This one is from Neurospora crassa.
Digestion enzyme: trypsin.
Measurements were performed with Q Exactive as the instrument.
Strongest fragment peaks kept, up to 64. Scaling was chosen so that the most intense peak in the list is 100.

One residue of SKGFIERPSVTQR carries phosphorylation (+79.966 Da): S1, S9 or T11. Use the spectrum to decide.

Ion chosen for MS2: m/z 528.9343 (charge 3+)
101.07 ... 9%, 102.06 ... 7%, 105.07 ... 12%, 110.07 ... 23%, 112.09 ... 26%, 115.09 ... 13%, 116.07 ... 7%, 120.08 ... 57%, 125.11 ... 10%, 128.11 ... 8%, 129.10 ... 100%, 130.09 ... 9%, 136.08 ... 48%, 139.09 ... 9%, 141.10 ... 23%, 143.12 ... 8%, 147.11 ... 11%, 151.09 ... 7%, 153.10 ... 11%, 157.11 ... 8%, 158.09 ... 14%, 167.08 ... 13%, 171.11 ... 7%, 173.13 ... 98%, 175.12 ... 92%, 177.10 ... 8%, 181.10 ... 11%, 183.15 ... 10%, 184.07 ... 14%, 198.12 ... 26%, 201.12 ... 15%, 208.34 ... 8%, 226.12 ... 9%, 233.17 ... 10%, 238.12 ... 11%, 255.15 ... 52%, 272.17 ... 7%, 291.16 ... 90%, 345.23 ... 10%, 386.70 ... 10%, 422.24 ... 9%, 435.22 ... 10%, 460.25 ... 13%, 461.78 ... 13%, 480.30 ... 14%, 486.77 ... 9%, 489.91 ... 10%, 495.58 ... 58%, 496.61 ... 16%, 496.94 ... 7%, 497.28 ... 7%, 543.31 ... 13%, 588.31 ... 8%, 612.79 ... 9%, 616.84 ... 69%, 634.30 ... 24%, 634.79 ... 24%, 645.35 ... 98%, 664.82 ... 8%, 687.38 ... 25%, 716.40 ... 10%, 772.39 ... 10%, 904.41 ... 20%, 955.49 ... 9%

y10 2+ at 616.84, y11 2+ at 645.35 and y6 at 687.38 will fit S1 but will not fit S9. The signal assigned to y10 2+ at 616.84, y11 2+ at 645.35 and y6 at 687.38 is compatible with S1 and not with T11. Assigned site S1: S(+79.97)KGFIERPSVTQR.

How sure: 0.99
Fragment annotation:
* 175.12 = y1
* 687.38 = y6
* 422.24 = y7 2+
* 486.77 = y8 2+
* 543.31 = y9 2+
* 616.84 = y10 2+
* 645.35 = y11 2+
* 157.11 = y1-H2O
* 158.09 = y1-NH3
* 955.49 = y8-NH3
* 198.12 = b2-H3PO4
* 255.15 = b3-H3PO4
* 101.07 = imm Q
* 102.06 = imm E
* 112.09 = imm R-NH3
* 120.08 = imm F